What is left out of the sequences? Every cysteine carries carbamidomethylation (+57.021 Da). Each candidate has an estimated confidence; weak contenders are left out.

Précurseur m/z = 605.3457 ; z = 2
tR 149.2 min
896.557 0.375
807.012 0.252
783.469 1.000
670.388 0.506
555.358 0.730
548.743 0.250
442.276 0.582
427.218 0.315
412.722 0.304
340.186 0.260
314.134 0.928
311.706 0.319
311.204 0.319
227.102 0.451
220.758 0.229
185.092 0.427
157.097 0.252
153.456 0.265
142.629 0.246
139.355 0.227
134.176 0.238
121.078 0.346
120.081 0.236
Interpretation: SPEIIDLPLGR, probability 0.99
PTMs: none | Elemental formula: C54H92N14O17 | Calculated mass: 1208.6765 Da | Cleavages seen: 6 of 10 | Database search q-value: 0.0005 | Stretches of unproven order: S1-P2, P8-R11
Interpreted peaks: a2 at 157.097, b2 at 185.092, int(PE) at 227.102, b3 at 314.134, int(PEI) at 340.186, b4 at 427.218, y4 at 442.276, y5 at 555.358, y6 at 670.388, y7 at 783.469, y8 at 896.557

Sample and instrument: The origin of the sample is Physcomitrium patens. Conditions of this sample: material: protonema; treatment: high light; time: 1 h; mixed genotypes: wild type background (plastid roGFP2 sensor line) and gr1 knockout. The sample was digested using trypsin. MS/MS on Q Exactive, fragmentation by HCD.